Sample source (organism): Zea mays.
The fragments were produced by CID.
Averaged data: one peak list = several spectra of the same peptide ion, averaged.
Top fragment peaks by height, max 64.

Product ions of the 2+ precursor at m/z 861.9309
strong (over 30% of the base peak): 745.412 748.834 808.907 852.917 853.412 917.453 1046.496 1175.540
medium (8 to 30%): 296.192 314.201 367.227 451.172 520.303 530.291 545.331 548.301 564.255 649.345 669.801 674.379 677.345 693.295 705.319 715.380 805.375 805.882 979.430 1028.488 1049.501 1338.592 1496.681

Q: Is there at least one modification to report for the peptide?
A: No.

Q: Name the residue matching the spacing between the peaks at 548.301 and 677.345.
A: The separation is 129.044, consistent with glutamate (E) at residue mass 129.043.

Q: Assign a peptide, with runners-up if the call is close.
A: LLSAYEEGDAEEIKR [0.99]

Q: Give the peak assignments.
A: 296.192 = b3-H2O | 314.201 = b3 | 367.227 = b4-H2O | 451.172 = int. SAYE | 520.303 = a5 | 530.291 = b5-H2O | 545.331 = y4 | 548.301 = b5 | 649.345 = a6 | 669.801 = y11 2+ | 674.379 = y5 | 677.345 = b6 | 705.319 = y12 2+ | 745.412 = y6 | 748.834 = y13 2+ | 805.375 = y14 2+ | 805.882 = y14 2+ isotope | 852.917 = parent-H2O 2+ | 853.412 = parent-NH3 2+ | 917.453 = y8 | 1028.488 = y9-H2O | 1046.496 = y9 | 1175.540 = y10 | 1338.592 = y11 | 1496.681 = y13